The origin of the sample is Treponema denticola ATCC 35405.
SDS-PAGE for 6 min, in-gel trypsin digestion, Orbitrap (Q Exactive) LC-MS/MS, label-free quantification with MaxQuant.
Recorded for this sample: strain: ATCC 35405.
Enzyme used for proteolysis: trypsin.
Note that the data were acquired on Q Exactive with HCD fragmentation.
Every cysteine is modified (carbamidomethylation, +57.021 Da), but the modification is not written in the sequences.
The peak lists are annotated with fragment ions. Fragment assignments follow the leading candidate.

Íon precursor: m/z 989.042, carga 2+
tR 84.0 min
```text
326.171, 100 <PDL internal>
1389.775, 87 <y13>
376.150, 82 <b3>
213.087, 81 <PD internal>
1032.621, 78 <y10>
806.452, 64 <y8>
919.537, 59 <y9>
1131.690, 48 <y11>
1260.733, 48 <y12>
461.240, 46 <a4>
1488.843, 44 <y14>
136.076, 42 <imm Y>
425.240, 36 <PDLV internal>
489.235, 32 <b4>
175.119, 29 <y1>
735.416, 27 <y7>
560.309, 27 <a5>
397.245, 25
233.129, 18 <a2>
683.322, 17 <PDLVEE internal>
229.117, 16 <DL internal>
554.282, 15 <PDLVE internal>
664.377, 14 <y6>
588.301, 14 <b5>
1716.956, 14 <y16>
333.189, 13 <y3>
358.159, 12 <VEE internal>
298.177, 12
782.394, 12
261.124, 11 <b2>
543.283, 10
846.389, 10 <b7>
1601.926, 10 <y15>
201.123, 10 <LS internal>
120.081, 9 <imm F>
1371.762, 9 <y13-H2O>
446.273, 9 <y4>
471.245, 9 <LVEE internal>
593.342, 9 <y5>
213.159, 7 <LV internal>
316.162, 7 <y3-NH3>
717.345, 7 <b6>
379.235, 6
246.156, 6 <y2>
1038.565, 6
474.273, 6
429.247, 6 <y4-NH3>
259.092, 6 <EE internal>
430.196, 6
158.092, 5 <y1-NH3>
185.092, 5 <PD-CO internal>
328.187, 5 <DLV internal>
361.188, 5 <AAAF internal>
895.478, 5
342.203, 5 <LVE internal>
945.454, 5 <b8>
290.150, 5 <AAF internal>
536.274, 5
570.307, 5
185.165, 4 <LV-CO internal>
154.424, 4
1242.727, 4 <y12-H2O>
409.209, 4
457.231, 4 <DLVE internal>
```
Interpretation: YPDLVEEVLIAAAFLSAR
Confidence in the match: confident, 99%
Mods: none
Calculated mass: 1976.0619 Da
Intensity explained: 92%
Backbone bonds with an ion: 16 of 17
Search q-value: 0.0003
Protein match: ATP-dependent helicase HrpA, putative (TDE_1654, Q73M56)
Residues: 470-487
Measured neutral mass: 1976.069 Da